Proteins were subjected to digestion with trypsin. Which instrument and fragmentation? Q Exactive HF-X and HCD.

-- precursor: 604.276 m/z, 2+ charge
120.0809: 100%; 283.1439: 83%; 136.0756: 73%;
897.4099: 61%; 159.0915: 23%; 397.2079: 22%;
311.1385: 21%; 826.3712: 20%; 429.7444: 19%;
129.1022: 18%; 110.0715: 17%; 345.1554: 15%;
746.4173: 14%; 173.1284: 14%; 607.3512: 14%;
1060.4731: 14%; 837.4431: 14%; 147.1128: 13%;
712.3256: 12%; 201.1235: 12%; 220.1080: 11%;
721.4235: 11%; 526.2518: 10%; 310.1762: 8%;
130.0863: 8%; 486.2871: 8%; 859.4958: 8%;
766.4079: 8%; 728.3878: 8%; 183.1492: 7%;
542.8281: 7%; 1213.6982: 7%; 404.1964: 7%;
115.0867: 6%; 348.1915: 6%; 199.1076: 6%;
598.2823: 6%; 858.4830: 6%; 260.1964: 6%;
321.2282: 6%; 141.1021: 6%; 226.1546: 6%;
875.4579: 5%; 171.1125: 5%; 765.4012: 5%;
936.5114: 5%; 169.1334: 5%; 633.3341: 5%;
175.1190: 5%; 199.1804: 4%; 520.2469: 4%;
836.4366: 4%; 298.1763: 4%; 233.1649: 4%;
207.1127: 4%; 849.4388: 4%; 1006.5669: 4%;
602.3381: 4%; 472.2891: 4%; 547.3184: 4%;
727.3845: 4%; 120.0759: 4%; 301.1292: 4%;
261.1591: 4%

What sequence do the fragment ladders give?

The precursor at m/z 604.276, charge 2+, has a neutral mass of 1206.537 Da.

The y-ion series, read from the C-terminus, with a start of 19.018 (water plus a proton):
y1 147.1128: +128.0950 = K
y2 310.1762: +163.0634 = Y
y3 397.2079: +87.0317 = S
y4 526.2518: +129.0439 = E
y5 712.3256: +186.0738 = W
y6 826.3712: +114.0456 = N
y7 897.4099: +71.0387 = A
y8 1060.4731: +163.0632 = Y
From the final y ion to the full peptide (MH+): 147.07 = F

FYANWESYK matches; calculated mass 1206.535 Da.

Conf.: 0.99
Peak annotations: 120.0809 is F immonium | 283.1439 is a2 | 136.0756 is Y immonium | 897.4099 is y7 | 159.0915 is W immonium | 397.2079 is y3 | 311.1385 is b2 | 826.3712 is y6 | 129.1022 is y1-H2O | 1060.4731 is y8 | 147.1128 is y1 | 712.3256 is y5 | 526.2518 is y4 | 310.1762 is y2 | 130.0863 is y1-NH3 | 301.1292 is internal NW